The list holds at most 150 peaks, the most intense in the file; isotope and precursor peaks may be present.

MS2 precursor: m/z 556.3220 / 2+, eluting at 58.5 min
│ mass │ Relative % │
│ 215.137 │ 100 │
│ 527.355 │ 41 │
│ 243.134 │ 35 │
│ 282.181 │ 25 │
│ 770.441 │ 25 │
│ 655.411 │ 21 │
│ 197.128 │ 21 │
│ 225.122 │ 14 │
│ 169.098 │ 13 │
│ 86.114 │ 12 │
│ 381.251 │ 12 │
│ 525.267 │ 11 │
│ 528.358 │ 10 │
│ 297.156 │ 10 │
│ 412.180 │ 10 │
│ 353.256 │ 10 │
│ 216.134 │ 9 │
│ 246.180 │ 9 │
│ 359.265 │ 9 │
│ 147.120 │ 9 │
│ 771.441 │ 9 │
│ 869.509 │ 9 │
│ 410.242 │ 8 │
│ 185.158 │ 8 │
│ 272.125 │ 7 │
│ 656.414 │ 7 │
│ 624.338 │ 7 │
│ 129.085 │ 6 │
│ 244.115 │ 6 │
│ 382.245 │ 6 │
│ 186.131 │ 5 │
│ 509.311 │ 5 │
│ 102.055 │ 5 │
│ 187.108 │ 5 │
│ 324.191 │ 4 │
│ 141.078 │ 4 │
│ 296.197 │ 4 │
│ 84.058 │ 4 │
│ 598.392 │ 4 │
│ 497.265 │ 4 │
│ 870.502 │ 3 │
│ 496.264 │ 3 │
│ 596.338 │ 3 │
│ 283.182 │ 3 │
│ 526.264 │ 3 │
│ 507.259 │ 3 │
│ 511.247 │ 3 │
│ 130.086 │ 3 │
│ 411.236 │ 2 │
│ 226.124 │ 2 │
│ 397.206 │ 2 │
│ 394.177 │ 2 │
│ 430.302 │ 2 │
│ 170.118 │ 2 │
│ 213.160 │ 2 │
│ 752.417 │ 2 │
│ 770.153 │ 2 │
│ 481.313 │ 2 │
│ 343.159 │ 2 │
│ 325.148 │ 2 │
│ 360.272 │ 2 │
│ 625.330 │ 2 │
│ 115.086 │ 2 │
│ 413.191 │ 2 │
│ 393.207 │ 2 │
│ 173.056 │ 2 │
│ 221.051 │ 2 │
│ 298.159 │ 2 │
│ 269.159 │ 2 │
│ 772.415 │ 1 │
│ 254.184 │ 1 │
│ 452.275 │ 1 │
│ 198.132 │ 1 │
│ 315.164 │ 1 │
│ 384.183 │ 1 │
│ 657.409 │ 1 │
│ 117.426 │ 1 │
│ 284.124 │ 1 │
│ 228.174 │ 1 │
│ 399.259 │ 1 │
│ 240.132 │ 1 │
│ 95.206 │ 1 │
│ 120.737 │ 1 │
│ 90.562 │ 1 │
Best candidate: ELVDGAPALVK (secure, 99%)
Calculated monoisotopic mass: 1110.6285 Da
Precursor error: +0.9 ppm
Backbone bonds with an ion: 8 of 10
Fragment matches: y2 = 246.180, y3 = 359.265, y4 = 430.302, y5 = 527.355, y6 = 598.392, y7 = 655.411, y8 = 770.441, y9 = 869.509, b2 = 243.134, y1-NH3 = 130.086, b2-H2O = 225.122, b3-H2O = 324.191, a1 = 102.055, a2 = 215.137, AP internal = 169.098, DG internal = 173.056, LV internal = 213.160, APA internal = 240.132, VDG internal = 272.125, PAL internal = 282.181, GAPA internal = 297.156, VDGA internal = 343.159, PALV internal = 381.251, b2-H2O iso1 = 226.124, PAL internal iso1 = 283.182, GAPA internal iso1 = 298.159, y5 iso1 = 528.358, y7 iso1 = 656.414, y8 iso1 = 771.441

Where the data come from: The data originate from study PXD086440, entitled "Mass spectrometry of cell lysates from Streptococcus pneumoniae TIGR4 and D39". Species in the dataset: Streptococcus pneumoniae TIGR4 and Streptococcus pneumoniae D39. Sample conditions: strain: D39; genotype: wild type; material: cell lysate; extract: size-exclusion fractions 4-5, >10 kDa, SDS-PAGE band. The digestion used trypsin. MS/MS acquired on Q Exactive HF.